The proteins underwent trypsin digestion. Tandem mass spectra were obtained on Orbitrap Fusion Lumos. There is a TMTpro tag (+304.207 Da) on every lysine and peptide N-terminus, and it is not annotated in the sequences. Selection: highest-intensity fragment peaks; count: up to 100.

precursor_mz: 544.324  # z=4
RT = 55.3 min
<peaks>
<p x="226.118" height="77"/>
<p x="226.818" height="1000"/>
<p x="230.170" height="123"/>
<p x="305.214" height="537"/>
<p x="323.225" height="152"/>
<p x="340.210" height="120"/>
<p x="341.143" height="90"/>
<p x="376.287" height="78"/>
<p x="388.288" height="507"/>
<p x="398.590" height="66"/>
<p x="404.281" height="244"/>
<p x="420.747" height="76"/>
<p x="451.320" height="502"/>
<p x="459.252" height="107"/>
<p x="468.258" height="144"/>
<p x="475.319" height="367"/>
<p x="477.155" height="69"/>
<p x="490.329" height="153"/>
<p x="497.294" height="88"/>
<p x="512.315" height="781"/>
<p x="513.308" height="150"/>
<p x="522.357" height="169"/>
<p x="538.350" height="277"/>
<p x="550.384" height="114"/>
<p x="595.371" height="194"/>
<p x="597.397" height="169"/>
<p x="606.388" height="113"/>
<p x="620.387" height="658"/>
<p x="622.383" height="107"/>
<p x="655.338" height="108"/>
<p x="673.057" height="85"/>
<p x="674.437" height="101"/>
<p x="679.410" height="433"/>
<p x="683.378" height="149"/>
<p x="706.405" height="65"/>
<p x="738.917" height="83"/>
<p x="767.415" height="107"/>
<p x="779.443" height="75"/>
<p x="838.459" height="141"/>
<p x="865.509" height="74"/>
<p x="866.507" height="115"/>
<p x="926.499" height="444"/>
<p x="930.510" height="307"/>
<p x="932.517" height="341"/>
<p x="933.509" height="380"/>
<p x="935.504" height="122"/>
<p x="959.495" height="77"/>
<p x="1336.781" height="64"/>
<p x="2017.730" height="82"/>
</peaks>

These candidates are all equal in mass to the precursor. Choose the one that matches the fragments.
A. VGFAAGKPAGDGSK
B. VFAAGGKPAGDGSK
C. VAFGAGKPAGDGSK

C

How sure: confident
Peak identities: 226.118 int. PAG, 305.214 intact tag, 341.143 int. PAGD, 376.287 a1, 404.281 b1, 451.320 y1, 459.252 y7-18^2+, 468.258 y7^2+, 475.319 b2, 538.350 y2, 595.371 y3, 620.387 b7^2+, 622.383 b3, 679.410 b4, 767.415 y5, 838.459 y6, 935.504 y7